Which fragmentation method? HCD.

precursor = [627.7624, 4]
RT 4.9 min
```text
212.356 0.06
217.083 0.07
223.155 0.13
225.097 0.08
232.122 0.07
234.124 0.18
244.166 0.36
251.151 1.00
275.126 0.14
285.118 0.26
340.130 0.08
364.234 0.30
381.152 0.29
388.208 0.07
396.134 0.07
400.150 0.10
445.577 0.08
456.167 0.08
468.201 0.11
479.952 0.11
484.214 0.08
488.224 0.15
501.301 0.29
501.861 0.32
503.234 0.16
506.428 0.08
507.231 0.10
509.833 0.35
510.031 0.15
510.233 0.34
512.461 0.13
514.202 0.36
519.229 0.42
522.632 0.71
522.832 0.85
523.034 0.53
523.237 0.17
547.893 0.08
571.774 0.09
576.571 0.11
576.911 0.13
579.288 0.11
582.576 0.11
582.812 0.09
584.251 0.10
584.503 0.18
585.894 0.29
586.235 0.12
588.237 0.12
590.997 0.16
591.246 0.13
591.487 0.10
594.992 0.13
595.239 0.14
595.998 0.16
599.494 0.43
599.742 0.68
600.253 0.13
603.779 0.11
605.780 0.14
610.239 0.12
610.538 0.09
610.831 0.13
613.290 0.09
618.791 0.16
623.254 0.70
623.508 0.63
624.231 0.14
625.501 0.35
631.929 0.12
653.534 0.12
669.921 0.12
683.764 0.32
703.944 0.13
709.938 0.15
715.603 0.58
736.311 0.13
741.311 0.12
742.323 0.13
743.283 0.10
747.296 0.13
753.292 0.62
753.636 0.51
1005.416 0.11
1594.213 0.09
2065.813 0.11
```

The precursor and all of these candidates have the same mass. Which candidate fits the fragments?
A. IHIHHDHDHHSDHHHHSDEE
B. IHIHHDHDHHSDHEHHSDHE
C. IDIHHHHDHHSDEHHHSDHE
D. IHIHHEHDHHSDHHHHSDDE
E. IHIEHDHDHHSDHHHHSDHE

Choice B, IHIHHDHDHHSDHEHHSDHE. Series b and y, matched ions: 14 for A, 17 for B, 11 for C, 7 for D and 8 for E.

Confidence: 99%
Annotated peaks: 223.155 a2 | 251.151 b2 | 285.118 y2 | 364.234 b3 | 381.152 y6²⁺ | 388.208 int HIH | 400.150 y3 | 501.301 b4 | 501.861 y12³⁺ | 503.234 b8²⁺ | 514.202 y8²⁺ | 571.774 b9²⁺ | 585.894 y14³⁺ | 599.494 y19⁴⁺ | 599.742 y19⁴⁺ M+1 | 623.254 prec-H2O⁴⁺ | 623.508 prec-NH3⁴⁺ | 624.231 y5 | 669.921 y16³⁺ | 683.764 y11²⁺ | 715.603 y17³⁺ | 741.311 b12²⁺ | 743.283 y6-H2O | 753.292 y18³⁺